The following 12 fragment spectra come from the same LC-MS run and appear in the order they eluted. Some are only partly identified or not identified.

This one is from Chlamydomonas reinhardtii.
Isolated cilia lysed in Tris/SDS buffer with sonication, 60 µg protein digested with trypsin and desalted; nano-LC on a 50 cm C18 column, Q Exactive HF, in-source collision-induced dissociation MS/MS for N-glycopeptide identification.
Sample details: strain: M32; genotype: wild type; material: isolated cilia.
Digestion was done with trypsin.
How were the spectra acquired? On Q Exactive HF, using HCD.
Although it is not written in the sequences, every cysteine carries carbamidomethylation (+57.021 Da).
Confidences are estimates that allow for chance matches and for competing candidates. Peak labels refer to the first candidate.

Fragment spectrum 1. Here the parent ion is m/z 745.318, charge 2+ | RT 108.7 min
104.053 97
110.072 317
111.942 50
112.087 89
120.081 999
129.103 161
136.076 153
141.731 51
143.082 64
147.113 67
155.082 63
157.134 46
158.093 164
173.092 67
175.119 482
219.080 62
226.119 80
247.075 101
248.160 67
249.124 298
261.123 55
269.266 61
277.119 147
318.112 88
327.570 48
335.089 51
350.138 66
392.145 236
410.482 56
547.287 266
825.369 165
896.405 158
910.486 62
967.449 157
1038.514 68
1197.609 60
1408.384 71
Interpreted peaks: imm. M 104.05 | imm. R-NH3 112.09 | imm. F 120.08 | imm. Y 136.08 | AA internal 143.08 | AT-H2O internal 155.08 | y1-NH3 158.09 | AT internal 173.09 | y1 175.12 | DM-CO internal 219.08 | DM internal 247.08 | a2 249.12 | b2 277.12 | DMA internal 318.11 | AYD internal 350.14 | b3 392.15 | y5 547.29 | y7 825.37 | y8 896.41 | y9 967.45
Best match: FEDMAAYDATAER
Estimated confidence: 99%
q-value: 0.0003
Measured neutral mass: 1488.621 Da

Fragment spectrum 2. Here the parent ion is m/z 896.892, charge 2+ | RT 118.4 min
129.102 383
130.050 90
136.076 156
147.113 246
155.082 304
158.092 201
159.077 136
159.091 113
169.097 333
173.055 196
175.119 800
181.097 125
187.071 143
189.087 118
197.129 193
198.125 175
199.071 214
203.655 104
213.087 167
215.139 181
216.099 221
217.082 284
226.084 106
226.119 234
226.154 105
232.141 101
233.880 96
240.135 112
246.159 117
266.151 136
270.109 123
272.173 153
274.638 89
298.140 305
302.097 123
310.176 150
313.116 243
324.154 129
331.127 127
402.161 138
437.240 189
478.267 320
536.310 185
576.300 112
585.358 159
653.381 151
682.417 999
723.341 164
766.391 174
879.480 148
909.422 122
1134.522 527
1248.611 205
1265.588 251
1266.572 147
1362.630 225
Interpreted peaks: imm. Y 136.08 | y1-NH3 158.09 | imm. W 159.09 | b2 173.06 | y1 175.12 | b3 302.10 | y5 766.39 | y10 1265.59 | y11 1362.63
Best match: DGEEPGPDTELEYWR
Estimated confidence: 80%
Measured neutral mass: 1791.769 Da

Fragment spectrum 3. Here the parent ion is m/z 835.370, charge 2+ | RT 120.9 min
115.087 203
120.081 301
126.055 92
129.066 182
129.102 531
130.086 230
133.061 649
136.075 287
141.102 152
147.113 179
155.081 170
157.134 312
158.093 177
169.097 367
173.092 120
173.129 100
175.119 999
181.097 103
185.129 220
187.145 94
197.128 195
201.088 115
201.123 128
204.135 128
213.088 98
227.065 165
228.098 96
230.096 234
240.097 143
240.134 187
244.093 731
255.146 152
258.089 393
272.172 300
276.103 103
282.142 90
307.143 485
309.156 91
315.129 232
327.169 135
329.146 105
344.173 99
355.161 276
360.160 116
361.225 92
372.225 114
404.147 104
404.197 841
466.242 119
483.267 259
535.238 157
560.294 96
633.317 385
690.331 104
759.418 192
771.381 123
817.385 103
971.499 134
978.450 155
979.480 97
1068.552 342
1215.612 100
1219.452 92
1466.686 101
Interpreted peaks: imm. F 120.08 | y1-H2O 129.10 | y1-NH3 130.09 | y1 147.11 | b2-NH3 227.07 | b2 244.09 | y2 307.14 | b3 315.13 | QAE internal 329.15 | y3 404.20 | y4 535.24
Best match: DQAEQFESSIMPCK
Estimated confidence: 80%
Measured neutral mass: 1668.725 Da

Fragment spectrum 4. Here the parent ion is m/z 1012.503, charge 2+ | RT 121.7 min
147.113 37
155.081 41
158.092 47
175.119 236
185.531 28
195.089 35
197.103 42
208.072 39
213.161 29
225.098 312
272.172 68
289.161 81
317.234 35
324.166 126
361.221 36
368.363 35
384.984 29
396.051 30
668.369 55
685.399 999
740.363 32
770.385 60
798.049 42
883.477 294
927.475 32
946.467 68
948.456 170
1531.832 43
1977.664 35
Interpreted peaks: y1-NH3 158.09 | y1 175.12 | a2 197.10 | b2 225.10 | y3 289.16 | b3 324.17 | b7 740.36 | y11 883.48
Best match: SHVTSLDWVDPAAGAGIGGGR with an M+1 precursor
Estimated confidence: 85%
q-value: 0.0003
Measured neutral mass: 2022.991 Da (M+1 peak)

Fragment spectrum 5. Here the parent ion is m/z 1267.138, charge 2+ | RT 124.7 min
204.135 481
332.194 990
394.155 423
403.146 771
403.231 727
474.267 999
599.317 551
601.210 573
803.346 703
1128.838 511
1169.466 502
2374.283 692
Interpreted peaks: y2 204.14 | y4 332.19 | TGED internal 403.15 | y5 403.23 | y6 474.27 | b6-H2O 601.21 | b8 803.35
Best match: SETGEDLAVVQVTAGQASSEVAAGAGK with an M+1 precursor
Estimated confidence: 60%
Measured neutral mass: 2532.261 Da (M+1 peak)

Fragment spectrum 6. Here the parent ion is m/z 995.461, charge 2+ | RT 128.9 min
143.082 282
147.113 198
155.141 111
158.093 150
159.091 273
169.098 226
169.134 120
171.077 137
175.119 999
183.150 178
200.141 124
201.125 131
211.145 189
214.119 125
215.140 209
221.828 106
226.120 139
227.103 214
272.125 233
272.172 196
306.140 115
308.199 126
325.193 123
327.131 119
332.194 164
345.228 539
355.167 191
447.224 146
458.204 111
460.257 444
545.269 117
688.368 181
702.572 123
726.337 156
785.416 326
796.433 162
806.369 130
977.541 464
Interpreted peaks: b2 143.08 | y1 147.11 | imm. W 159.09 | y2-H2O 200.14 | y2-NH3 201.13 | AAA internal 214.12 | b3 272.13 | y3 332.19 | y4 447.22 | b4 458.20 | y7 688.37
Best match: AAEWAADAAAACAAAAVDNAK with an M+1 precursor
Estimated confidence: 85%
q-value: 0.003
Measured neutral mass: 1988.907 Da (M+1 peak)

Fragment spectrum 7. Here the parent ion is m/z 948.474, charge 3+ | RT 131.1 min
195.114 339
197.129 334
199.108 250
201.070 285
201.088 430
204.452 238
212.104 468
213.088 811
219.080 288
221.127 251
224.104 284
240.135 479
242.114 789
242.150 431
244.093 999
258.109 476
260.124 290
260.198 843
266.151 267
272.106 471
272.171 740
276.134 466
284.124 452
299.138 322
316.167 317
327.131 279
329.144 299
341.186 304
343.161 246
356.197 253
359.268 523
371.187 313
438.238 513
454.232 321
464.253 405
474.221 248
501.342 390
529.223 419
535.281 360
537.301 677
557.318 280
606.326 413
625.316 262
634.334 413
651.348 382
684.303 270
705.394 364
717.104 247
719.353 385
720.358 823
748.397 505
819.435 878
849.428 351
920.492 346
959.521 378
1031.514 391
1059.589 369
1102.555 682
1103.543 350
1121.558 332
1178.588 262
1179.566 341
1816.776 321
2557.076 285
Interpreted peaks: AAV internal 242.15 | y2 260.20 | b3 266.15 | PDA internal 284.12 | NPD internal 327.13 | AEQ internal 329.14 | PTAA internal 341.19 | AAVN internal 356.20 | y3 359.27 | PPTAA internal 438.24 | b5 464.25 | y5 501.34 | b6 535.28 | PPTAAV internal 537.30 | b7 606.33 | b8 705.39 | b9 819.44 | b11 1031.51 | b12 1102.56
Best match: APPPTAAVNPDAFQDQYTAEQEAAVIK with an M+1 precursor
Estimated confidence: 85%
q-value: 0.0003
Measured neutral mass: 2842.400 Da (M+1 peak)

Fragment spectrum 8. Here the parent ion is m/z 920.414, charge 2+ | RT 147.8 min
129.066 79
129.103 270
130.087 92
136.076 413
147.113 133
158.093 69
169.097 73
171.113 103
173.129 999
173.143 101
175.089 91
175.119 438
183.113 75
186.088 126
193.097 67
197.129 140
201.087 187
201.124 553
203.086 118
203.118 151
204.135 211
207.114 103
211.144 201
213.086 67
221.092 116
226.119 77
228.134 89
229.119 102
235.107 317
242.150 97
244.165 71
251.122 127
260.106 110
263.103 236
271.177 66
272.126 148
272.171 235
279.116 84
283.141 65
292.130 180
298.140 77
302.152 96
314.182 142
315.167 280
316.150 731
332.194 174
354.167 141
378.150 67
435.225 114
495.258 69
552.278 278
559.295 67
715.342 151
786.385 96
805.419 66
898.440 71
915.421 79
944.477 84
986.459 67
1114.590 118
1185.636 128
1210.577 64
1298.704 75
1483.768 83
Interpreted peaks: AG internal 129.07 | y1-H2O 129.10 | y1-NH3 130.09 | imm. Y 136.08 | y1 147.11 | QG-CO internal 158.09 | a2 173.13 | MA-CO internal 175.09 | b2-H2O 183.11 | QG internal 186.09 | YG-CO internal 193.10 | AE internal 201.09 | b2 201.12 | MA internal 203.09 | y2 204.14 | AY-CO internal 207.11 | YG internal 221.09 | LD internal 229.12 | AY internal 235.11 | FM-CO internal 251.12 | MAG internal 260.11 | DF internal 263.10 | AEA internal 272.13 | FM internal 279.12 | YQ internal 292.13 | b3-H2O 298.14 | y3-H2O 314.18 | y3-NH3 315.17 | b3 316.15 | y3 332.19 | y4 495.26 | y5 552.28 | y6 715.34 | y7 786.39 | y8 915.42 | y9 986.46
Best match: SLDFMAGMAEAYGYQGK with an M+1 precursor
Estimated confidence: 99%
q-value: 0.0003
Measured neutral mass: 1838.813 Da (M+1 peak)

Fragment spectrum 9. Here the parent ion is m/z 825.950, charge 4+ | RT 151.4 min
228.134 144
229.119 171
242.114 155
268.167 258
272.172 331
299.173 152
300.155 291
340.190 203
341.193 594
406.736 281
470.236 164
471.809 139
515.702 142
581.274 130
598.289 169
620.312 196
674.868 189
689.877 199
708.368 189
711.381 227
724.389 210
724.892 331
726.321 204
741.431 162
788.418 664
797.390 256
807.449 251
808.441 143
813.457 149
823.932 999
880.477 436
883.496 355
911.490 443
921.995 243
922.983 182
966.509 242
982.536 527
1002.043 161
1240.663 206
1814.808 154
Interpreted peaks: NL internal 228.13 | ANL internal 299.17 | y3 341.19 | b8^2 406.74 | y4 470.24 | y5-NH3 581.27 | y5 598.29 | y6 711.38 | b15^2 724.39 | b15^2 M+1 724.89 | b7 741.43 | b16^2 788.42 | y7-NH3 807.45 | b17^2 823.93 | b18^2 880.48 | b9 883.50 | y8 911.49 | b19-H2O^2 922.00 | y9 982.54
Best match: RVLAATEAALGADHAQALTSAANLASLLQEHGK with an M+2 precursor
Estimated confidence: 85%
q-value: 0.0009
Measured neutral mass: 3299.771 Da (M+2 peak)

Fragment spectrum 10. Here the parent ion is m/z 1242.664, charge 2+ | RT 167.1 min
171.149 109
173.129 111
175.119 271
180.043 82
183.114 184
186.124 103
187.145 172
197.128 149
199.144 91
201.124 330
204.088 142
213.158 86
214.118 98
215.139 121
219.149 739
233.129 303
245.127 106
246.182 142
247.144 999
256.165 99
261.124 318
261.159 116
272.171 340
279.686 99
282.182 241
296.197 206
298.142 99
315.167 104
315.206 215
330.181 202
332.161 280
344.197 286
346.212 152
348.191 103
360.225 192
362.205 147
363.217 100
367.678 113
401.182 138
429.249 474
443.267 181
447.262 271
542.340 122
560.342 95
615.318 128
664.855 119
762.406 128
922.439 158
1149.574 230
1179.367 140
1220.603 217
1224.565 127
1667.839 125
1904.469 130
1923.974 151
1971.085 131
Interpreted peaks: a2 219.15 | y2 246.18 | b2 247.14 | LAA internal 256.17 | TVN internal 315.17 | PYA internal 332.16 | b3 346.21 | y3 360.23 | b4-H2O 429.25 | b4 447.26 | b5-H2O 542.34 | b5 560.34 | y7 762.41 | y8 922.44 | y11 1149.57 | y12 1220.60 | b19 1923.97
Best match: FVVTLPYASTLAAGAVCSDTVNVK with an M+1 precursor
Estimated confidence: 90%
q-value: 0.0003
Measured neutral mass: 2483.313 Da (M+1 peak)

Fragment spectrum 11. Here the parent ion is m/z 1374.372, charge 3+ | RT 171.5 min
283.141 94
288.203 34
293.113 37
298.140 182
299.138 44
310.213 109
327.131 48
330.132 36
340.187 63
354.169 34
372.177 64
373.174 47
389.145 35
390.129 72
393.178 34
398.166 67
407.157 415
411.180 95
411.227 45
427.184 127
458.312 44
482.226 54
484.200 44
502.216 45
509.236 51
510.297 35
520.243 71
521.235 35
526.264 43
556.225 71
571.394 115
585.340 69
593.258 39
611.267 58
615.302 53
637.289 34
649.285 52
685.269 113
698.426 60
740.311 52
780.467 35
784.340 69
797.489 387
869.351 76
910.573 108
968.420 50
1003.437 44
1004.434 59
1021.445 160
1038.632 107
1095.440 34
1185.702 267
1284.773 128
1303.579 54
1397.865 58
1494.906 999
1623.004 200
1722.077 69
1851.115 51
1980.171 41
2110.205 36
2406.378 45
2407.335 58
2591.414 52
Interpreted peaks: PNA internal 283.14 | y2 288.20 | YE internal 293.11 | APE internal 298.14 | PLV internal 310.21 | DPN internal 327.13 | EAE internal 330.13 | IPE internal 340.19 | ELE-H2O internal 354.17 | ELE internal 372.18 | EKD internal 373.17 | b3-H2O 389.15 | b3-NH3 390.13 | DPNA internal 398.17 | b3 407.16 | PELA internal 411.23 | PEAE internal 427.18 | y4 458.31 | PSPEA internal 482.23 | EEKD internal 502.22 | PNAPE internal 509.24 | PELAV internal 510.30 | b4 520.24 | PEAEE internal 556.23 | y5 571.39 | PLVFQ internal 585.34 | PSPEAE internal 611.27 | b5 649.29 | PEAEEE internal 685.27 | PLVFQI internal 698.43 | y7-NH3 780.47 | y7 797.49 | y8 910.57 | b8-H2O 1003.44 | b8-H2O M+1 1004.43 | b8 1021.45 | y9 1038.63 | y10 1185.70 | y11 1284.77 | b11 1303.58 | y12 1397.87 | y13 1494.91 | y14 1623.00 | y15 1722.08 | y16 1851.12 | y17 1980.17
Best match: NYELEEKDPNAPEPSPEAEEEVKPLVFQIPELAVLR with an M+2 precursor
Estimated confidence: 98%
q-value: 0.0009
Measured neutral mass: 4120.094 Da (M+2 peak)

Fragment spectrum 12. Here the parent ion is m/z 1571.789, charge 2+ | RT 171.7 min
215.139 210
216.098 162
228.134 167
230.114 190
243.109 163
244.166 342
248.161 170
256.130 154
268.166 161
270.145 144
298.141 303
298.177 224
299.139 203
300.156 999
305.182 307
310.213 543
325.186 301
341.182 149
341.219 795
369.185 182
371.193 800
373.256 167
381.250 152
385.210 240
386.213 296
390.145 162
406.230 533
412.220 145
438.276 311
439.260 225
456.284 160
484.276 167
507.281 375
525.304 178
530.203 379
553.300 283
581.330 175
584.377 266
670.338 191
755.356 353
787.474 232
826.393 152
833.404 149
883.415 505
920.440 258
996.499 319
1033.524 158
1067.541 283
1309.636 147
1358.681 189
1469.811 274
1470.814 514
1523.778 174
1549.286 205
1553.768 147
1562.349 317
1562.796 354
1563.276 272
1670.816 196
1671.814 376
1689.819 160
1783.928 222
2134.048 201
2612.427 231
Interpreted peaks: y2 248.16 | PEA internal 298.14 | b3 300.16 | PLV internal 310.21 | LVQ internal 341.22 | b4 371.19 | y4 406.23 | VQSP internal 412.22 | a5 456.28 | b5 484.28 | y5 507.28 | PLVQS internal 525.30 | b6 581.33 | y6 670.34 | y7 833.40 | y8 920.44 | y9 1033.52 | y16 1689.82
Best match: AVEALPLVQSPEAFGLN(deam)ANADISYYTSATK with an M+1 precursor
Estimated confidence: 50%
Runners-up: AVEALPLVQSPEAFGLNAN(deam)ADISYYTSATK with an M+1 precursor, 35%
Measured neutral mass: 3141.563 Da (M+1 peak)